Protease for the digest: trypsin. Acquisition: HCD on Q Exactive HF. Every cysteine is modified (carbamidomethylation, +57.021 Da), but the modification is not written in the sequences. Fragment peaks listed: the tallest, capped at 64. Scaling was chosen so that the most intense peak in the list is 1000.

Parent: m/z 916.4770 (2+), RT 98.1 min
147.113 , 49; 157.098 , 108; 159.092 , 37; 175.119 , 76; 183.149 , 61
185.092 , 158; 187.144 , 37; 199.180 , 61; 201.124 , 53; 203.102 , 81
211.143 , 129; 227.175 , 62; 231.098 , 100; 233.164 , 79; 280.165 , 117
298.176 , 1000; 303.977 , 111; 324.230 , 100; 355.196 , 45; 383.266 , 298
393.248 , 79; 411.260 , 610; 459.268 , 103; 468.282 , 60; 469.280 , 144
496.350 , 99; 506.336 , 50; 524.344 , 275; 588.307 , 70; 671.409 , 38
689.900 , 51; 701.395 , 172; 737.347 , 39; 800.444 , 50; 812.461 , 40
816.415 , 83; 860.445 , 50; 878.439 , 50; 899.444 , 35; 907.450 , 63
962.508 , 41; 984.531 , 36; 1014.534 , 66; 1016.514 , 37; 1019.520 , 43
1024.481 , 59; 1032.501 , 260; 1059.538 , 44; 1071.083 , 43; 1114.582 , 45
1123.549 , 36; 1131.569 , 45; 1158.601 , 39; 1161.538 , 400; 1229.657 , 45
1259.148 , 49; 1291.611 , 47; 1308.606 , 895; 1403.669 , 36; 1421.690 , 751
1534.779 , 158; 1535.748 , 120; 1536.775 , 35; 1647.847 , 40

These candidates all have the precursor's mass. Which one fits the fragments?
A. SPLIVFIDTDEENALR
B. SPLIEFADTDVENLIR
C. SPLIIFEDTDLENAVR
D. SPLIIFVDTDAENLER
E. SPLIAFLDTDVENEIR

C = SPLIIFEDTDLENAVR.

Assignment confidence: firm
Assignments: 157.098 [a2], 175.119 [y1], 183.149 [internal PL-CO], 185.092 [b2], 199.180 [internal LI-CO], 211.143 [internal PL], 227.175 [internal LI], 280.165 [b3-H2O], 298.176 [b3], 324.230 [internal PLI], 383.266 [a4], 393.248 [b4-H2O], 411.260 [b4], 459.268 [y4], 496.350 [a5], 506.336 [b5-H2O], 524.344 [b5], 588.307 [y5], 671.409 [b6], 701.395 [y6], 816.415 [y7], 1032.501 [y9], 1161.538 [y10], 1308.606 [y11], 1403.669 [y12-H2O], 1421.690 [y12], 1534.779 [y13], 1647.847 [y14]